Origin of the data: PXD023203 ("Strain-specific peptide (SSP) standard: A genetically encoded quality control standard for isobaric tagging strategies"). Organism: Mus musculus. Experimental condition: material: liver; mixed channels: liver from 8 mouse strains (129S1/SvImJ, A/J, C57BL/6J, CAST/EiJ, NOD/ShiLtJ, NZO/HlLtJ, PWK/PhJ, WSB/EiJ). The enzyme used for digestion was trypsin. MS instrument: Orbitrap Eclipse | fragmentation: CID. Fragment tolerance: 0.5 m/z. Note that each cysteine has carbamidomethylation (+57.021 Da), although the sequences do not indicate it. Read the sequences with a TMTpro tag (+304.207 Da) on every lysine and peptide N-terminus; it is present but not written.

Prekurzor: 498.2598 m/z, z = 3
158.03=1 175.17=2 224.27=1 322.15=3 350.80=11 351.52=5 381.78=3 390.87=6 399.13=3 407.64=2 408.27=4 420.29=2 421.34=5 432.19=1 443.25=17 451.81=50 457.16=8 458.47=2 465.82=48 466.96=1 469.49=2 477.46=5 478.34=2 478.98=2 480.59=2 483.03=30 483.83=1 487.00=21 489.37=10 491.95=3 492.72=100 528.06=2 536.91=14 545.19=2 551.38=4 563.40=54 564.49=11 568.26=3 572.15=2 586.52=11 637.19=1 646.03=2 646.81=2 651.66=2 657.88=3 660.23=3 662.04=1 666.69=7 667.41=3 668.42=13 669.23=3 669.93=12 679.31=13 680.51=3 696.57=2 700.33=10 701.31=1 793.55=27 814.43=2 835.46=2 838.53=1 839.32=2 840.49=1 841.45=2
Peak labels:
- y1 +R, 175.17
- y2 +F, 322.15
- y3 +V, 421.34
- y5 +AA, 563.40
- y6 +H, 700.33
- y6^2, 350.80
- y7 +N, 814.43
- b2 +S(fo)M, 551.38
- b3 +Q, 679.31
- b4 +N, 793.55
- b5^2 +H, 465.82
- b7^2 +AA, 536.91
- b8^2 +V, 586.52
- b5-H2O^2 or b5-NH3^2, 457.16
- y5 isotope, 564.49
- y6 isotope, 701.31
Suggested sequence: S(fo)MQNHAAVFR - 0.85
Modifications: formylation on S1
Calculated mass: 1491.7577 Da
Mass error: -0.1 ppm
Intensity explained: 39%
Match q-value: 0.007
Taxon: Mus musculus
Neutral mass: 1491.758 Da